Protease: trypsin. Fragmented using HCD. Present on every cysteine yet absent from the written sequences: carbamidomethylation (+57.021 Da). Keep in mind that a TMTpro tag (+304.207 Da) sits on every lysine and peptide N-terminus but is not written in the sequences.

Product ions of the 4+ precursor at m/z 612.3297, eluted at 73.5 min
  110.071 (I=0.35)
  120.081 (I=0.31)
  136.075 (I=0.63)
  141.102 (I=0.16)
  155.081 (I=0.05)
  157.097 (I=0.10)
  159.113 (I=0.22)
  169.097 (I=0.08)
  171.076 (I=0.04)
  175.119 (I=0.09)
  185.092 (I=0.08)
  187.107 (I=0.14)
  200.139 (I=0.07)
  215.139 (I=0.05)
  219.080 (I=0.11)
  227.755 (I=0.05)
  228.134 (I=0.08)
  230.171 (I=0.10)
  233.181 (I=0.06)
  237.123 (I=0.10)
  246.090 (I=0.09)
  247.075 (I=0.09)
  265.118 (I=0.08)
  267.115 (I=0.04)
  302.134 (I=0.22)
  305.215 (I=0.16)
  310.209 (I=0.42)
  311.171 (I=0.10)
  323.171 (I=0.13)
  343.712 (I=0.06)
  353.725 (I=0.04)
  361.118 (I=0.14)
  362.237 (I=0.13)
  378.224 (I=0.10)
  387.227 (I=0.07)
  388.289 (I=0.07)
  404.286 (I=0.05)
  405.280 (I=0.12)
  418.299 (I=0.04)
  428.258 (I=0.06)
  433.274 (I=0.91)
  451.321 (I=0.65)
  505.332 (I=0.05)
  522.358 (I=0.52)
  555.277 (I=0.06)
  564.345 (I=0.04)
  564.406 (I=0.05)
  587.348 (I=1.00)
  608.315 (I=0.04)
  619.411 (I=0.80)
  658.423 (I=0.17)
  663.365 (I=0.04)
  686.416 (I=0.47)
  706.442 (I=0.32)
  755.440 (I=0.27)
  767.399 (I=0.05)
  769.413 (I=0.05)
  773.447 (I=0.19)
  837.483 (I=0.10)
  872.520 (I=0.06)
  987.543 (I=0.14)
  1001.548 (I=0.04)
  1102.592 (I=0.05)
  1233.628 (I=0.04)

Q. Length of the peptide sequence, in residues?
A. Peptide length = 18 residues.

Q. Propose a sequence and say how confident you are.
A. GAPGVSVDMNITYMSPAK
Posterior probability: 99%

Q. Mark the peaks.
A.
451.321 y(1)
522.358 y(2)
619.411 y(3)
310.209 y(3)++
706.442 y(4)
353.725 y(4)++
837.483 y(5)
362.237 b(1)
433.274 b(2)
587.348 b(4)
686.416 b(5)
773.447 b(6)
872.520 b(7)
987.543 b(8)
505.332 y(2)-NH3
755.440 b(6)-H2O
405.280 a(2)
658.423 a(5)
141.102 int. AP-CO
155.081 int. PG
157.097 int. GV
159.113 int. VS-CO
169.097 int. AP
185.092 int. SP
187.107 int. VS
200.139 int. NI-CO
215.139 int. IT
219.080 int. MS
228.134 int. NI
237.123 int. TY-CO
246.090 int. MN
247.075 int. DM
265.118 int. TY
302.134 int. SVD
361.118 int. DMN
555.277 int. PGVSVD
136.075 imm(Y)
305.215 tag ion

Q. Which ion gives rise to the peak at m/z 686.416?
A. The annotation at m/z 686.416 is b(5), which stands for the first 5 residues (GAPGV), charge 1+.

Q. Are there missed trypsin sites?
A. No, none.

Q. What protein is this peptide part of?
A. Acyl-coenzyme A thioesterase 13 (ACOT13, Q9NPJ3), residues 78 to 95.